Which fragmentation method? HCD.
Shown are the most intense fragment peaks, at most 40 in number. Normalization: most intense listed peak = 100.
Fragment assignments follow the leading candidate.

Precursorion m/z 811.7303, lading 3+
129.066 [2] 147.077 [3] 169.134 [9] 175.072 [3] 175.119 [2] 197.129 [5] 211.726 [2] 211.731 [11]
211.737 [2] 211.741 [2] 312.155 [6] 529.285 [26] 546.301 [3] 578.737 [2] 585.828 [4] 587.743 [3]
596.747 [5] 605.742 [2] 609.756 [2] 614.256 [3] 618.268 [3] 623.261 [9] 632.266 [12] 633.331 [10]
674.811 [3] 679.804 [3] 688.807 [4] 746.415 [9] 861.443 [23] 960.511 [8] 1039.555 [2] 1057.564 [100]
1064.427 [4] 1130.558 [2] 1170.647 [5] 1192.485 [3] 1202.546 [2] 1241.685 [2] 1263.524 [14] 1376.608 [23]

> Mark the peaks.
a2	147.077
int. PV-CO	169.134
b2	175.072
y1	175.119
int. PV	197.129
int. PVD	312.155
y10++	529.285
y5	546.301
y11++	585.828
b11-H2O++	587.743
b11++	596.747
b12-H2O++	623.261
b12++	632.266
y6	633.331
b13-H2O++	679.804
b13++	688.807
y7	746.415
y8	861.443
y9	960.511
y10-H2O	1039.555
y10	1057.564
b10	1064.427
y11	1170.647
b11	1192.485
y12	1241.685
b12	1263.524
b13	1376.608

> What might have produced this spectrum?
SSSGTSYHEQQALPVDLSNSGIR
Probability: 99%

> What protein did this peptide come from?
E3 ubiquitin-protein ligase Arkadia (RNF111, Q6ZNA4), residues 553 to 575.

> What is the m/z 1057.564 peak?
m/z 1057.564 = y10; the last 10 residues (PVDLSNSGIR), charge 1+.

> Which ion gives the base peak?
Identity of m/z 1057.564: y10 - the last 10 residues (PVDLSNSGIR), charge 1+.